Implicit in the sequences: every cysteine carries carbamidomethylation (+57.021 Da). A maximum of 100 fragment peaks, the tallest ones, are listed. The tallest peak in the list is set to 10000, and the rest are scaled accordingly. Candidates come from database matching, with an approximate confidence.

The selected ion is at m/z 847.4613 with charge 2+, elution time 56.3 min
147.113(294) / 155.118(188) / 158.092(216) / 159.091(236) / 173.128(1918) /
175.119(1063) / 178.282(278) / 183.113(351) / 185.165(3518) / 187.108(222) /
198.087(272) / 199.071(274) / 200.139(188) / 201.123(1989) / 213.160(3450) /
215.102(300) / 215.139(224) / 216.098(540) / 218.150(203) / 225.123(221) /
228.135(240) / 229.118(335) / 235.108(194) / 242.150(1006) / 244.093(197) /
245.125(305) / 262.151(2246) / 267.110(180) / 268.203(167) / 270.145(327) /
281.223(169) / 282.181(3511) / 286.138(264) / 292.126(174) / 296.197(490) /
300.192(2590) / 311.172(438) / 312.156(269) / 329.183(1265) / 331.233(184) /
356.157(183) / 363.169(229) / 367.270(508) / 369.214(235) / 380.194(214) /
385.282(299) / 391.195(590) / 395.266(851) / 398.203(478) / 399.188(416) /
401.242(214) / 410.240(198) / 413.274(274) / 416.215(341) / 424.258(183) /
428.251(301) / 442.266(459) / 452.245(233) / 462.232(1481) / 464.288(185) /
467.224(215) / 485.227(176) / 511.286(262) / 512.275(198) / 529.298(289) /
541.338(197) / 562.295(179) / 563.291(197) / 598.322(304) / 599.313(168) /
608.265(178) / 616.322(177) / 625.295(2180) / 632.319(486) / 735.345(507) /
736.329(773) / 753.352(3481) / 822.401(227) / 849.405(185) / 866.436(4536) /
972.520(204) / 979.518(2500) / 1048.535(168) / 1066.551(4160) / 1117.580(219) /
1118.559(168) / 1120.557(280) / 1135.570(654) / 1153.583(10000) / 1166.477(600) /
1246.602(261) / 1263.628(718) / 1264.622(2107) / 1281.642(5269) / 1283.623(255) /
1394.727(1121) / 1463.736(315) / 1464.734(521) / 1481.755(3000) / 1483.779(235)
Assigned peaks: no ion series assigned
Putative peptide: no reliable match
Measured neutral mass: 1692.908 Da

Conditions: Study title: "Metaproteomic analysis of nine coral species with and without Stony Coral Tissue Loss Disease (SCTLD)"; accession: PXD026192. Sample details: organism: Dichocoenia stokesii; material: coral nubbin (tissue with skeleton). Proteins were cut into peptides with trypsin. Spectra were acquired on Orbitrap Fusion Lumos.